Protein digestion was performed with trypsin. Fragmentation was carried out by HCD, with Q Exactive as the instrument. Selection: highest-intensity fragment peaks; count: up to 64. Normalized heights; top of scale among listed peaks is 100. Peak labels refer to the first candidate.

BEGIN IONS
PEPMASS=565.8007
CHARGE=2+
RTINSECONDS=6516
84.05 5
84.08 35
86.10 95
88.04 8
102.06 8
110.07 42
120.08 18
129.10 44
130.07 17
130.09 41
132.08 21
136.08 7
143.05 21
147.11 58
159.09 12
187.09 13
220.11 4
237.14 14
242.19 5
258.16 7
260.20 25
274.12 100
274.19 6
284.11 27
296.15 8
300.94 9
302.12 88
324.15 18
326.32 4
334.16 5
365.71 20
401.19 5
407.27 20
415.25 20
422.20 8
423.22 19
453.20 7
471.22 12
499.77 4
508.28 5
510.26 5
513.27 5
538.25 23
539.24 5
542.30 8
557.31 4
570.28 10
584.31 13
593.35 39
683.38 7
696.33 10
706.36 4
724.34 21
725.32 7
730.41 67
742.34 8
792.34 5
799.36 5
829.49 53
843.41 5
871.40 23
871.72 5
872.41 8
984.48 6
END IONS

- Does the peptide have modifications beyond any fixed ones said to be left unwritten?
  None to report.

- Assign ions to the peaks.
  147.11 (y1), 260.20 (y2), 407.27 (y3), 593.35 (y4), 730.41 (y5), 365.71 (y5 2+), 829.49 (y6), 415.25 (y6 2+), 508.28 (y7 2+), 302.12 (b2), 401.19 (b3), 538.25 (b4), 724.34 (b5), 871.40 (b6), 984.48 (b7), 129.10 (y1-H2O), 130.09 (y1-NH3), 242.19 (y2-H2O), 499.77 (y7-NH3 2+), 284.11 (b2-H2O), 88.04 (a1), 274.12 (a2), 696.33 (a5), 237.14 (int(VH)), 324.15 (int(HW)), 570.28 (int(VHWF)), 84.08 (immonium K-NH3), 86.10 (immonium L/I), 110.07 (immonium H), 120.08 (immonium F), 159.09 (immonium W)

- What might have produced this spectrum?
  DWVHWFLK
Conf.: confident, 99%

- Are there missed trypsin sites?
  No site was missed.

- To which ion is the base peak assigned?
  The identity of the m/z 274.12 peak is a2: the first 2 residues (DW), charge 1+, minus CO.

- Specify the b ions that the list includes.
  b2, b3, b4, b5, b6 and b7.

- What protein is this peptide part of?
  Membrane-bound acylglycerophosphatidylinositol O-acyltransferase MBOAT7 (MBOAT7, Q96N66), residues 396 to 403.